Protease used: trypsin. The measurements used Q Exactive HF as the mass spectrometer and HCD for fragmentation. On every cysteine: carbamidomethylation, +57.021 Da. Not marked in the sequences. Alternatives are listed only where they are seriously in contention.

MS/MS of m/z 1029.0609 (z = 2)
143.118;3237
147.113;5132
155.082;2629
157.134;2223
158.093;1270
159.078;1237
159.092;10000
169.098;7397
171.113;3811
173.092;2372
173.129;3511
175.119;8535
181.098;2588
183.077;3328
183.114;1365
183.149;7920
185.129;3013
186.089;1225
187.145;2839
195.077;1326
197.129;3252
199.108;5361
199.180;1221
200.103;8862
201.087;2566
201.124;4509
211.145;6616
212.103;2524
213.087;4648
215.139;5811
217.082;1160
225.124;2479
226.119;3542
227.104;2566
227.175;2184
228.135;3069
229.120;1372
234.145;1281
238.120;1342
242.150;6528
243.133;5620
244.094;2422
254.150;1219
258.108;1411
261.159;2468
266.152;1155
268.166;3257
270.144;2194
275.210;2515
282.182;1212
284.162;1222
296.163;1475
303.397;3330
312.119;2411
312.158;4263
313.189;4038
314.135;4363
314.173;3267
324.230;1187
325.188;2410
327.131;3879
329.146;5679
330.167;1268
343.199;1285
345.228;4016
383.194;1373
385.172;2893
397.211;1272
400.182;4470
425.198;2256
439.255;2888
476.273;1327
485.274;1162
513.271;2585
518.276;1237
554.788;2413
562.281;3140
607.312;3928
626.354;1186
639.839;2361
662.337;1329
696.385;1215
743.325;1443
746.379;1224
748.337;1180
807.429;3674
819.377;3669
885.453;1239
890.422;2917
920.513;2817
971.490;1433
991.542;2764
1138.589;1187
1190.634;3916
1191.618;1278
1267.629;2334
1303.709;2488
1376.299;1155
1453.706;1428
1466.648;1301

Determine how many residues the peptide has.
It contains 19 residues.

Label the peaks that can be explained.
147.113 y1 +K, 476.273 y4 +ETV, 607.312 y5 +M, 807.429 y7 +SL, 920.513 y8 +L, 991.542 y9 +A, 1190.634 y11 +AQ, 200.103 b2 +AQ, 329.146 b3 +E, 400.182 b4 +A, 513.271 b5 +L, 626.354 b6 +L, 183.077 b2-NH3, 312.119 b3-NH3, 485.274 a5

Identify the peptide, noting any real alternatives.
* AQEALLQLAQALSLMETVK, confident

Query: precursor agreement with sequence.
Calculation gives m/z 1029.0692, hence an error of -8.1 ppm.